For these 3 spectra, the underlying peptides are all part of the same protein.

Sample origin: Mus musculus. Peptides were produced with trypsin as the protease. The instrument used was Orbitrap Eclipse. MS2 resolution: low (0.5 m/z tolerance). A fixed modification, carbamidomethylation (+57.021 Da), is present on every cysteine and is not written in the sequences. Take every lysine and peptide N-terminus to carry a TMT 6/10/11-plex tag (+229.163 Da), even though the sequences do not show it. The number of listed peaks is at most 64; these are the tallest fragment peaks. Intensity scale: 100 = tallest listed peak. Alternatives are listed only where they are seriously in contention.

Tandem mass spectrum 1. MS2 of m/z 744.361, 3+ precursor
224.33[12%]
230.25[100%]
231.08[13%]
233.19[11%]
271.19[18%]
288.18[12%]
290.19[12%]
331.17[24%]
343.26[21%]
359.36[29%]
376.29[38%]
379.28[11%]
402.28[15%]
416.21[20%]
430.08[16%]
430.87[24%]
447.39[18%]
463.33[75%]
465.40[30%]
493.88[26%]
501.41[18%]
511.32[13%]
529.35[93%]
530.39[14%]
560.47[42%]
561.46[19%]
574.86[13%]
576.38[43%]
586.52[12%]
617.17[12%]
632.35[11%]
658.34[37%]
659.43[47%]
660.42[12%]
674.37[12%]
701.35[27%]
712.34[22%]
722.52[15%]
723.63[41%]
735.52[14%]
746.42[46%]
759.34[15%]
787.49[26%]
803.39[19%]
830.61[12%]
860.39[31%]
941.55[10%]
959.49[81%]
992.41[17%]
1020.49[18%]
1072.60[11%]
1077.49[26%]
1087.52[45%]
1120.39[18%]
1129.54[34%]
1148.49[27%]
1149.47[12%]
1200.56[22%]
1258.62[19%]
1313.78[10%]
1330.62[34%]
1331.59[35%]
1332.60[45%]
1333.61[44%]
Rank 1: LGCGEGGCGACTVM(ox)ISK
Posterior probability: 0.99
Peak annotations: 376.29 = y1 | 463.33 = y2 | 576.38 = y3 | 723.63 = y4 | 343.26 = b1 | 560.47 = b3 | 746.42 = b5 | 803.39 = b6 | 860.39 = b7 | 1020.49 = b8 | 1077.49 = b9 | 1148.49 = b10 | 574.86 = b10++ | 561.46 = b3 isotope | 1149.47 = b10 isotope

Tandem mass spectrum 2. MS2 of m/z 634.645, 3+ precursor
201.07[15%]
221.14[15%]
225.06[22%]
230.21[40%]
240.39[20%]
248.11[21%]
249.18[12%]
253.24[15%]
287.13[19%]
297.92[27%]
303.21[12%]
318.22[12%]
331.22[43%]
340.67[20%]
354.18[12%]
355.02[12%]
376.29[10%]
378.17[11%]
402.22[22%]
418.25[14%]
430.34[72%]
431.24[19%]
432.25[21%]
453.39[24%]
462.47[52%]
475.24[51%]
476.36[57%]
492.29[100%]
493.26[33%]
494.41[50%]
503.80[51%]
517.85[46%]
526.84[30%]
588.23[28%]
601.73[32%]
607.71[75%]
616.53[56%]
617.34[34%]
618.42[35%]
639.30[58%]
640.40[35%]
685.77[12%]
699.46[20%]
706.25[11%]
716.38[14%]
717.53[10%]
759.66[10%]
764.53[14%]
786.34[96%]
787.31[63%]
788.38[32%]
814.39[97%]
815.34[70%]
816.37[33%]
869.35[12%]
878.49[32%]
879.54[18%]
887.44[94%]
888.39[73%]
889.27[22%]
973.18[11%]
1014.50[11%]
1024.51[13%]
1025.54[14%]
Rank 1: TVWM(ox)DHTFFPGYR
Posterior probability: 0.99
Peak annotations: 492.29 = y4 | 639.30 = y5 | 887.44 = y7 | 1024.51 = y8 | 331.22 = b1 | 430.34 = b2 | 616.53 = b3 | 878.49 = b5 | 378.17 = y3-NH3 | 303.21 = a1 | 402.22 = a2 | 786.34 = y12++ or y6 | 431.24 = b2 isotope | 493.26 = y4 isotope | 879.54 = b5 isotope

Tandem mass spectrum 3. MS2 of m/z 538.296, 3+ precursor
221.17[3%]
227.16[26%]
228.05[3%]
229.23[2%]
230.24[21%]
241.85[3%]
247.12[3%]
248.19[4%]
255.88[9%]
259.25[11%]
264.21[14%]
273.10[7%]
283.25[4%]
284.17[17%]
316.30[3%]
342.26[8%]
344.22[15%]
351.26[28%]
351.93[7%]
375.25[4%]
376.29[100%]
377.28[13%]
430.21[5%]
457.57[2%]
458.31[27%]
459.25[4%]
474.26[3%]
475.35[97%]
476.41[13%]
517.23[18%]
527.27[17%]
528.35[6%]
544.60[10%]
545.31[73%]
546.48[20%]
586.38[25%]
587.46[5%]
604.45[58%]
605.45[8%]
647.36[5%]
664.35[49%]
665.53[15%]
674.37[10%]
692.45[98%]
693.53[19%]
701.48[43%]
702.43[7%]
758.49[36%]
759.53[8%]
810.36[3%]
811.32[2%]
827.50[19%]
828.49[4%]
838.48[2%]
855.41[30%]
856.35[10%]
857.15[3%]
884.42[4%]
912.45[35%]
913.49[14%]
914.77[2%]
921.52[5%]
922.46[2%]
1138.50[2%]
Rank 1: NNSFYGPEVK
Posterior probability: 0.99
Peak annotations: 376.29 = y1 | 475.35 = y2 | 604.45 = y3 | 701.48 = y4 | 351.26 = y4++ | 758.49 = y5 | 921.52 = y6 | 344.22 = b1 | 458.31 = b2 | 545.31 = b3 | 692.45 = b4 | 855.41 = b5 | 912.45 = b6 | 1138.50 = b8 | 586.38 = y3-H2O | 527.27 = b3-H2O | 674.37 = b4-H2O | 316.30 = a1 | 430.21 = a2 | 517.23 = a3 | 664.35 = a4 | 377.28 = y1 isotope | 459.25 = b2 isotope | 476.41 = y2 isotope | 546.48 = b3 isotope | 605.45 = y3 isotope | 693.53 = b4 isotope | 702.43 = y4 isotope | 759.53 = y5 isotope | 856.35 = b5 isotope | 913.49 = b6 isotope | 922.46 = y6 isotope

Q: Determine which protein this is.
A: Xanthine dehydrogenase/oxidase (Xdh, Q00519).

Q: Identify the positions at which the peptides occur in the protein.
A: LGCGEGGCGACTVMISK (44-60), TVWMDHTFFPGYR (384-396), NNSFYGPEVK (707-716).

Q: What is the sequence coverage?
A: The peptides include 40 of the 1335 residues of the protein (3%).